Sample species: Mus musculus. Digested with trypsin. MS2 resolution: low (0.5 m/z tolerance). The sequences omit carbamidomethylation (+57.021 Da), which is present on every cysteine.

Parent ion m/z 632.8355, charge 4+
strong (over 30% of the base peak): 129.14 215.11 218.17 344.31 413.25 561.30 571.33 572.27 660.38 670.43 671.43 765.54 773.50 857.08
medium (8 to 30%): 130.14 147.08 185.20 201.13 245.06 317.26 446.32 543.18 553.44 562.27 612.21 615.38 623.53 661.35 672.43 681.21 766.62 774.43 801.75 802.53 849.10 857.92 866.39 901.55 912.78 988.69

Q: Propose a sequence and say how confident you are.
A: GKGAVSAVQQELDKESGALVDEVAK (confidence 99%)

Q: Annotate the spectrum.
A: 147.08 [y1], 218.17 [y2], 317.26 [y3], 446.32 [y4], 561.30 [y5], 660.38 [y6], 773.50 [y7], 901.55 [y9], 988.69 [y10], 623.53 [y12(2+)], 681.21 [y13(2+)], 801.75 [y15(2+)], 866.39 [y16(2+)], 413.25 [b5], 571.33 [b7], 670.43 [b8], 129.14 [y1-H2O], 201.13 [y2-NH3], 215.11 [a3], 562.27 [y5 13C], 572.27 [b7 13C], 661.35 [y6 13C], 774.43 [y7 13C]

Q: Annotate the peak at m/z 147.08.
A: The ion y1 gives the peak at m/z 147.08; it corresponds to the last residue (K), charge 1+.

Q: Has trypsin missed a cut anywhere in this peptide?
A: The missed-cleavage count is 2, with no cut after K2 and K14.